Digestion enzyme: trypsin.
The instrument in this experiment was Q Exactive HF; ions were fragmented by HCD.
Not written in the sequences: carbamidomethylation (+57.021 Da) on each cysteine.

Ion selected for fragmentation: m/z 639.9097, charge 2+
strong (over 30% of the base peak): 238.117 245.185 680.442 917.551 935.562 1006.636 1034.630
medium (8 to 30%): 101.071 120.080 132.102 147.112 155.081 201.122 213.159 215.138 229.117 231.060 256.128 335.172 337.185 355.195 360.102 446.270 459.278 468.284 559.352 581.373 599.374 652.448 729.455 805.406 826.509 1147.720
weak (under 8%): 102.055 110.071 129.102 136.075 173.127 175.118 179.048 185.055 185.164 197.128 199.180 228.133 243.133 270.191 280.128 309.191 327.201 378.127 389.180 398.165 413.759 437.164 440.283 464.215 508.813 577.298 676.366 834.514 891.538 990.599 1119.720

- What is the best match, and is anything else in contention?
  - LRPTIVPGTVLI (prob. 99%)

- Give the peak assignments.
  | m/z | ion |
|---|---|
| 680.442 | b6+ |
| 1034.630 | b10+ |
| 917.551 | b9-H2O+ |
| 1006.636 | a10+ |
| 935.562 | b9+ |
| 245.185 | y2+ |
| 238.117 | internal PGT-H2O |
| 201.122 | internal TV |
| 652.448 | a6+ |
| 256.128 | internal PGT |
| 355.195 | internal VPGT |
| 581.373 | b5+ |
| 155.081 | internal PG |
| 459.278 | b9-H2O++ |
| 599.374 | y6+ |
| 1147.720 | b11+ |
| 132.102 | y1+ |
| 213.159 | internal IV |
| 215.138 | internal TI |
| 197.128 | internal VP |
| 185.164 | internal IV-CO |
| 270.191 | b2+ |
| 834.514 | b8+ |
| 508.813 | b10-H2O++ |
| 1119.720 | a11+ |
| 173.127 | internal TV-CO |